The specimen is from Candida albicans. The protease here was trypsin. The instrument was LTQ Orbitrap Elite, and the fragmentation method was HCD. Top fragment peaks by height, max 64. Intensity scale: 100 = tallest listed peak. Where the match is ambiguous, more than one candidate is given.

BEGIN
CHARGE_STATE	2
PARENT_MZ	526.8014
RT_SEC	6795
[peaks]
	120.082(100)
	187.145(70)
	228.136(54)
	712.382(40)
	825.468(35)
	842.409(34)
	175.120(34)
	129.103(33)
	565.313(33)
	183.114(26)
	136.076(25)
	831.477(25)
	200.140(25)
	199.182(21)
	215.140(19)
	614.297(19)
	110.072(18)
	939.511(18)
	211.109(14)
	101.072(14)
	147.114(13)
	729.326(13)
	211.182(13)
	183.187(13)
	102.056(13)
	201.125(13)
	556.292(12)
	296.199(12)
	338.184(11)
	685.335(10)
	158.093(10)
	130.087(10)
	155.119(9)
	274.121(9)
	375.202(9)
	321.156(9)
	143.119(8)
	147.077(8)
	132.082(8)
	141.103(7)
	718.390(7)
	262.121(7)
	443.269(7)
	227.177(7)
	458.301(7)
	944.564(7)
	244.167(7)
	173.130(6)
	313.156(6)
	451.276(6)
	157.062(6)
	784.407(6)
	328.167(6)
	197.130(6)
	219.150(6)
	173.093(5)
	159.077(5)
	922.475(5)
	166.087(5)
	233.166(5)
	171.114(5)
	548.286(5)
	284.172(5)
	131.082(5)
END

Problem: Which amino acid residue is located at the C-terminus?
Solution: Arginine, written R.

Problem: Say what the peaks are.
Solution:
mz,ion
175.120,y1
338.184,y2
565.313,y4
712.382,y5
825.468,y6
939.511,y7
228.136,b2
158.093,y1-NH3
321.156,y2-NH3
548.286,y4-NH3
922.475,y7-NH3
211.109,b2-NH3
200.140,a2
262.121,int FN
375.202,int NLF
120.082,immonium F
136.076,immonium Y

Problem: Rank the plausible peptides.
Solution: LNLFNIYR
Conf.: near certain, 99%

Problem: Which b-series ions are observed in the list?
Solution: b2.

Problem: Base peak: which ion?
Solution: Ion immonium F is the peak at m/z 120.082: the immonium ion of phenylalanine.

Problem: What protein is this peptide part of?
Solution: Small ribosomal subunit protein uS4m (CAALFM_CR04140WA, Q5A6Q6), residues 23 to 30.